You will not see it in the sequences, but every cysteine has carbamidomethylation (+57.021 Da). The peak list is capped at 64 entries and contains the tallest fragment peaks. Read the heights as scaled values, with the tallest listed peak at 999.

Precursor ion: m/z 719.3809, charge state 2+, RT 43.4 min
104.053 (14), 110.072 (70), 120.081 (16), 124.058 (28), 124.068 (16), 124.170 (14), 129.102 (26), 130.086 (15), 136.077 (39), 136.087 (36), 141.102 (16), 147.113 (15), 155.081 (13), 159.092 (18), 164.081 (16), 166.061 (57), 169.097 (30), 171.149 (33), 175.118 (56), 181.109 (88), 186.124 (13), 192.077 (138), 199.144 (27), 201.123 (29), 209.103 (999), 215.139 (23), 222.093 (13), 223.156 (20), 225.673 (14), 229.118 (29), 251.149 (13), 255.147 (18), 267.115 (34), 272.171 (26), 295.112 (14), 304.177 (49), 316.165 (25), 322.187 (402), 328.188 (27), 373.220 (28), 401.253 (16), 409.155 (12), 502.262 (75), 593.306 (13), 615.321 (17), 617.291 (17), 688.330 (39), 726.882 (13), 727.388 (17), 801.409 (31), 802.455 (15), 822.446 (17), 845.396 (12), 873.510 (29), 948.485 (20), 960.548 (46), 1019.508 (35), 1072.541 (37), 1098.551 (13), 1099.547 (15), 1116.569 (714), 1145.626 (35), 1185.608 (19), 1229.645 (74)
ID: AHIPAFLADETPR (prob. 99%)
Precursor error: +4.2 ppm
Precursor neutral mass: 1436.747 Da
Residues the ladder does not order: A1-H2
Peaks accounted for: [(175.118, "y1"), (272.171, "y2"), (373.220, "y3"), (502.262, "y4"), (617.291, "y5"), (688.330, "y6"), (801.409, "y7"), (948.485, "y8"), (1019.508, "y9"), (1116.569, "y10"), (1229.645, "y11"), (615.321, "y11(2+)"), (209.103, "b2"), (322.187, "b3"), (255.147, "y2-NH3"), (1098.551, "y10-H2O"), (1099.547, "y10-NH3"), (304.177, "b3-H2O"), (181.109, "a2"), (141.102, "internal PA-CO"), (169.097, "internal PA"), (223.156, "internal HI-CO"), (251.149, "internal HI"), (316.165, "internal PAF"), (110.072, "Imm-H"), (120.081, "Imm-F")]

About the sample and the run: Organism(s): Streptomyces peucetius subsp. caesius. Proteolytic enzyme: trypsin. Acquisition: HCD on Q Exactive HF.